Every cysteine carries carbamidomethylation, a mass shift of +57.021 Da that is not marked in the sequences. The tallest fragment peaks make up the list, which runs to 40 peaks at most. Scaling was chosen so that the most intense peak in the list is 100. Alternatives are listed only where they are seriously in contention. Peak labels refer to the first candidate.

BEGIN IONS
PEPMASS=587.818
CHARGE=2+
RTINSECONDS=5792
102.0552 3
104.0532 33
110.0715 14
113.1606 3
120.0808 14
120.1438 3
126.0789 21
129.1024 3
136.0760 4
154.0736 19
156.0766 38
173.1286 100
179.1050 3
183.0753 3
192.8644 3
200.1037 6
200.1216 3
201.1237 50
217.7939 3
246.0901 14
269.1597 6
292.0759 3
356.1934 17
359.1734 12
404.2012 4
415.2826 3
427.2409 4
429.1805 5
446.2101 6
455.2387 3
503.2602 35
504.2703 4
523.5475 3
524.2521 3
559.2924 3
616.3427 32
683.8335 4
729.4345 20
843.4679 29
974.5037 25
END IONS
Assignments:
y1 156.0766
y2 269.1597
y3 356.1934
y4 503.2602
y5 616.3427
y6 729.4345
y7 843.4679
y8 974.5037
b2 201.1237
b4 446.2101
b5 559.2924
b4-NH3 429.1805
a2 173.1286
int(MN) 246.0901
int(LMN) 359.1734
immonium M 104.0532
immonium H 110.0715
immonium F 120.0808
Best candidate: SLMNLLFSLH (confidence 99%)
Modifications: none | Share of listed intensity explained: 81% | Cleavages seen: 8 of 9 | Protein: Fanconi anemia group I protein (FANCI, Q9NVI1) | Position in protein: 1027-1036 | Measured neutral mass: 1173.621 Da

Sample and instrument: The sample was sourced from Homo sapiens. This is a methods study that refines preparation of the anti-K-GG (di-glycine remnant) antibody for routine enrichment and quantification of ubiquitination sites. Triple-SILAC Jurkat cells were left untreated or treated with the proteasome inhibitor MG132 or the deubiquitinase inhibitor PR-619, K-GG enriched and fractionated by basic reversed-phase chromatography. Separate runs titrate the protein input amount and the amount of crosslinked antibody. Experimental condition: strain: Jurkat; extract: K-GG peptide immunoprecipitation; method: SILAC triple labelling (light/medium/heavy), basic reversed-phase fractionation; fraction: basic reversed-phase fraction 7. Dissociation method: HCD.